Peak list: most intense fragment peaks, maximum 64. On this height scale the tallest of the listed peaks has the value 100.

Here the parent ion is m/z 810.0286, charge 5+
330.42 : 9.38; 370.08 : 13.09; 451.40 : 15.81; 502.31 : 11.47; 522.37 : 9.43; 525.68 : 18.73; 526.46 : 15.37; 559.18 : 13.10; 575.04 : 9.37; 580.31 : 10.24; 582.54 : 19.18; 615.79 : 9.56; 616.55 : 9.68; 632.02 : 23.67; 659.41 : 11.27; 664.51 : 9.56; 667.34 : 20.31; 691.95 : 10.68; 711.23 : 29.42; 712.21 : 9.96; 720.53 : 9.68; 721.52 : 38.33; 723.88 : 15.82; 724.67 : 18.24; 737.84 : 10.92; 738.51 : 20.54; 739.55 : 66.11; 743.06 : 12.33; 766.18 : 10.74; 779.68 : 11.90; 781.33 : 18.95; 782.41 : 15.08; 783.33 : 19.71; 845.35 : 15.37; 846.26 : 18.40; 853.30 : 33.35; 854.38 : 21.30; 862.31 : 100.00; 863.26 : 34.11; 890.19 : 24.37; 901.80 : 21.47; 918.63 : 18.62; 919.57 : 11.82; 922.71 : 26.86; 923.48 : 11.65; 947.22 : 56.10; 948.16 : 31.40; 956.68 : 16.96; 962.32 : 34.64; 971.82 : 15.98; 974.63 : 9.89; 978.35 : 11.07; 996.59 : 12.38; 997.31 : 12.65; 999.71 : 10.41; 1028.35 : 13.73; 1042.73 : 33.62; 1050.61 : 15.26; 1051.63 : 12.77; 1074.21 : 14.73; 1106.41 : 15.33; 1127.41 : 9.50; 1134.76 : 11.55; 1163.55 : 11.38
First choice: [iTRAQ8plex]-FQSAAIGALQEASEAYLVGLFEDTNLC[Carbamidomethyl]AIHAK[iTRAQ8plex]
Confidence in the match: confident, 99%
Modified residues: an iTRAQ 8-plex tag on the N-terminus, carbamidomethylation on C27 and an iTRAQ 8-plex tag on K32
Formula: C167[13C]14H285N45[15N]2O55S
Calculated mass: 4045.1080 Da
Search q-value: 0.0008
Precursor neutral mass: 4045.107 Da
Order not fixed by the main ion series: F1-Q2, A5-I6, G7-A8, Q10-A15, F21-I29
Interpreted peaks: {"y1+": 451.40, "y2+": 522.37, "y3+": 659.41, "y3++": 330.42, "y12++": 862.31, "y14++": 947.22, "y17++": 1134.76, "b2+": 580.31, "b3+": 667.34, "b4+": 738.51, "b6+": 922.71, "b8+": 1050.61, "b9+": 1163.55, "b16++": 971.82, "b17++": 1028.35, "b19++": 1106.41, "b4-H2O+": 720.53, "b4-NH3+": 721.52, "y23+++ or b16-H2O++": 962.32, "b8+ isotope": 1051.63}

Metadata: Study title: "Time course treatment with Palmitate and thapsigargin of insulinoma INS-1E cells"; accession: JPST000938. The sample was sourced from Rattus rattus. The sample was digested using trypsin. The peptide ions were fragmented by CID; the mass spectrometer was LTQ Orbitrap Velos. Fragment m/z values are accurate only to about 0.5.